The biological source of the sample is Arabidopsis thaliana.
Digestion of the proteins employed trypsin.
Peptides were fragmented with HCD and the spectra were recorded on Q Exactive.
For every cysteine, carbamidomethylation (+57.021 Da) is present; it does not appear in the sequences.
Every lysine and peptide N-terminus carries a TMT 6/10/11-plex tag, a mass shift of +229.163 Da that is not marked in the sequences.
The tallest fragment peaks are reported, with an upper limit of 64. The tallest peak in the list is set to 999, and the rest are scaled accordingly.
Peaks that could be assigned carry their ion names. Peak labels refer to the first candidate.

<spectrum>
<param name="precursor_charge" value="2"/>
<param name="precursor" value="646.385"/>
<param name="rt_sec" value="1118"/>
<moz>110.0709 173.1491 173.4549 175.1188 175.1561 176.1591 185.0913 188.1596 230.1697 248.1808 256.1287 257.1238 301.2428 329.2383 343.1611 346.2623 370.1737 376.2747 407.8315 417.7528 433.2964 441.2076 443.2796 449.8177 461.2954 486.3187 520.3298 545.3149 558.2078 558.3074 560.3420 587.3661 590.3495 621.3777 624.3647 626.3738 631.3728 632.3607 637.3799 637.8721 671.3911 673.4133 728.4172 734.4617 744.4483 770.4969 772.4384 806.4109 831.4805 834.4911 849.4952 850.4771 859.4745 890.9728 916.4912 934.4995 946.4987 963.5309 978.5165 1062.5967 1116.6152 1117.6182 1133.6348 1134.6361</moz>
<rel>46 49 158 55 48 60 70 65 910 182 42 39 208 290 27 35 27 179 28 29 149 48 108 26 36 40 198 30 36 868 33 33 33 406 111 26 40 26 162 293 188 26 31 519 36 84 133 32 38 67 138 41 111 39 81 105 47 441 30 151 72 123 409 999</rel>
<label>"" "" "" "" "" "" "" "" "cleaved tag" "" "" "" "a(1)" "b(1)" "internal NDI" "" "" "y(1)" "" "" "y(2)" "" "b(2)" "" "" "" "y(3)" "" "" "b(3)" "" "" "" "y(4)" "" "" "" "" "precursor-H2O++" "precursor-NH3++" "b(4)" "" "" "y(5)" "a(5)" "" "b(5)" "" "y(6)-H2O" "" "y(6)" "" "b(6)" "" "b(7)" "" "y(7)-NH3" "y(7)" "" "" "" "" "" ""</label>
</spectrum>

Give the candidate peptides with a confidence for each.
#1 VNDITSGK - secure

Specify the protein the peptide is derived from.
Probable quinone oxidoreductase (At5g61510, A0A5S9YGR8), residues 283 to 290 (shared; other genes: 2).

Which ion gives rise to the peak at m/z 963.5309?
mz=963.5309; ion=y(7); description=the last 7 residues (NDITSGK), charge 1+

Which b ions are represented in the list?
b1, b2, b3, b4, b5, b6 and b7.

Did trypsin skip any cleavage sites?
Missed sites: 0.